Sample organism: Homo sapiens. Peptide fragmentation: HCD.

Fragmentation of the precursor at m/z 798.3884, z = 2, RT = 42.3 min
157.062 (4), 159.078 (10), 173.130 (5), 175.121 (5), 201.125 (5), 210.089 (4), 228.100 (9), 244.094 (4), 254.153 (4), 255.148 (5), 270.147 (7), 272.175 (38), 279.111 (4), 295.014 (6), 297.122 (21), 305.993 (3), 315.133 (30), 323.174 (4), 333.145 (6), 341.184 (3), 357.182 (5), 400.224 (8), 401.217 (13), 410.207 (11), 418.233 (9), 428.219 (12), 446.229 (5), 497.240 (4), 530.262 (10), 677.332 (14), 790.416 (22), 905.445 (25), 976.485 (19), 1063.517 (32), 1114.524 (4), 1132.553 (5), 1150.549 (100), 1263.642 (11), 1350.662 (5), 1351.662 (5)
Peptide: ASSSISSADLFEEPR
Estimated probability: 99%
Close rivals: none
Molecular formula: C67H106N18O27; Monoisotopic mass: 1594.7475 Da; Precursor mass error: +9.2 ppm; Protein: ADP-ribosylation factor GTPase-activating protein 3 (ARFGAP3, Q9NP61); Taxon: Homo sapiens; Measured neutral mass: 1594.762 Da; Stretches of unproven order: A1-S2
Marked peaks:
175.12,y1+
272.18,y2+
401.22,y3+
530.26,y4+
677.33,y5+
790.42,y6+
905.45,y7+
976.49,y8+
1063.52,y9+
1150.55,y10+
1263.64,y11+
1350.66,y12+
159.08,b2+
333.15,b4+
446.23,b5+
255.15,y2-NH3+
228.10,b3-H2O+
315.13,b4-H2O+
428.22,b5-H2O+
418.23,a5+
173.13,internal SI-CO
201.13,internal SI
1351.66,y12+ isotope